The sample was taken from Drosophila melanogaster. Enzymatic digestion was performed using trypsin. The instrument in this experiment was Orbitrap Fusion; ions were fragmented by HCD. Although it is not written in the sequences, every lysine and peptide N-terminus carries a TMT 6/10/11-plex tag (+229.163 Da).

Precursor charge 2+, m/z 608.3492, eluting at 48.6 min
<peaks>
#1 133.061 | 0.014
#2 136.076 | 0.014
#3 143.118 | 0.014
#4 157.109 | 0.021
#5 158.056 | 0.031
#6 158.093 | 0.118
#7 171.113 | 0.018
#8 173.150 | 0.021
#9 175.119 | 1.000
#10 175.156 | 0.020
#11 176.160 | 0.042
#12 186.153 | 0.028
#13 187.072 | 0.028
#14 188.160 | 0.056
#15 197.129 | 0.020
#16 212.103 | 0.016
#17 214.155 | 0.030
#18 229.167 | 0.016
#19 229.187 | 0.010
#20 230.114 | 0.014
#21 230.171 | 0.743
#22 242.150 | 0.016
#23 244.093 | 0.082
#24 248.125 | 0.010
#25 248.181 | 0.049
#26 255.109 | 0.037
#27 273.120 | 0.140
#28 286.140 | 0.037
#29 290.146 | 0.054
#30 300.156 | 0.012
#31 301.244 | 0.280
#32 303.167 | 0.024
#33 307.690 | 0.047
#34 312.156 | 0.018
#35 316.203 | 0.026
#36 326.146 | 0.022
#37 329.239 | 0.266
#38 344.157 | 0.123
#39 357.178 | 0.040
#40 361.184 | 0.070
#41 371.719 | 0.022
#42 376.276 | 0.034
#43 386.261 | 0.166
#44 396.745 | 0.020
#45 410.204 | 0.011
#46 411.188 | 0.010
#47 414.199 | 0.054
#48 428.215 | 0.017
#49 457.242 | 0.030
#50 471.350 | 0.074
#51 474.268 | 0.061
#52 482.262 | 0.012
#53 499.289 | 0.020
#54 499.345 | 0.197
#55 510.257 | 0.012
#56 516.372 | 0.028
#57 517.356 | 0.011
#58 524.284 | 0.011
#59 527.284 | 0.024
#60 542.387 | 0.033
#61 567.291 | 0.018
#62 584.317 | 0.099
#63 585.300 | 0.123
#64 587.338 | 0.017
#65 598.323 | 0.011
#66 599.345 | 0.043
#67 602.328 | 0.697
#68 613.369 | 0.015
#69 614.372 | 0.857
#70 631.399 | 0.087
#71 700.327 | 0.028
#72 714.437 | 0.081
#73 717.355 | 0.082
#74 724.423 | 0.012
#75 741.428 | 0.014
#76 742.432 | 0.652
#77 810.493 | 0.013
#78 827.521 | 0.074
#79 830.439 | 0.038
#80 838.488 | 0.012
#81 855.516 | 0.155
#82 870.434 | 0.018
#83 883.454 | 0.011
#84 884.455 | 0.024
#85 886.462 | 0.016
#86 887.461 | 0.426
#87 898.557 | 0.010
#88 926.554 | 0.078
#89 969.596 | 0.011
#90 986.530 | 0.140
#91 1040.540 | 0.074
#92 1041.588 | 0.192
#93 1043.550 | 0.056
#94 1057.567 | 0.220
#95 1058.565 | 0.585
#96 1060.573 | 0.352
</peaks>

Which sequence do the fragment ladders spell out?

The precursor has m/z 608.3492 and charge 2+, which gives a neutral mass of 1214.684 Da.

y ladder, read from the C-terminal end, beginning with water plus a proton (19.018):
y1 175.119: +156.101 = R
y2 290.146: +115.027 = D
y3 361.184: +71.038 = A
y4 474.268: +113.084 = L/I
y5 602.328: +128.060 = Q
y6 717.355: +115.027 = D
y7 830.439: +113.084 = L/I
y8 887.461: +57.022 = G
The whole peptide (MH+) lies 328.23 above the last y ion, matching V with the terminal +229.16

b ions, from the N-terminus, starting at a proton (1.007):
b1 329.239: +328.232 = V with the terminal +229.16
b2 386.261: +57.022 = G
b3 499.345: +113.084 = L/I
b4 614.372: +115.027 = D
b5 742.432: +128.060 = Q
b6 855.516: +113.084 = L/I
b7 926.554: +71.038 = A
b8 1041.588: +115.034 = D
Gap between the last b ion and the whole peptide (MH+, less water): 156.09 = R

Assigned peptide VGLDQIADR, theoretical mass 1214.682 Da. The masses do not tell L from I, so that choice is not read from the ladders.

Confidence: high, 99%
Assignments:
| m/z | ion |
|---|---|
| 175.119 | y1 |
| 614.372 | b4 |
| 230.171 | cleaved tag |
| 602.328 | y5 |
| 742.432 | b5 |
| 887.461 | y8 |
| 301.244 | a1 |
| 329.239 | b1 |
| 499.345 | b3 |
| 1041.588 | b8 |
| 386.261 | b2 |
| 855.516 | b6 |
| 273.120 | y2-NH3 |
| 344.157 | y3-NH3 |
| 585.300 | y5-NH3 |
| 158.093 | y1-NH3 |
| 584.317 | y5-H2O |
| 244.093 | int DQ |
| 717.355 | y6 |
| 714.437 | a5 |
| 926.554 | b7 |
| 827.521 | a6 |
| 471.350 | a3 |
| 361.184 | y3 |
| 474.268 | y4 |
| 290.146 | y2 |
| 414.199 | int GLDQ |
| 599.345 | precursor-H2O^2 |
| 357.178 | int LDQ |
| 830.439 | y7 |
| 286.140 | int GLD |
| 214.155 | int QI-CO |
| 457.242 | y4-NH3 |
| 187.072 | int AD |
| 700.327 | y6-NH3 |
| 157.109 | y1-H2O |
| 870.434 | y8-NH3 |
| 171.113 | int GL |
| 428.215 | int DQIA |
| 242.150 | int QI |
| 143.118 | int GL-CO |
| 300.156 | int IAD |
| 838.488 | b6-NH3 |
| 724.423 | b5-H2O |
| 898.557 | a7 |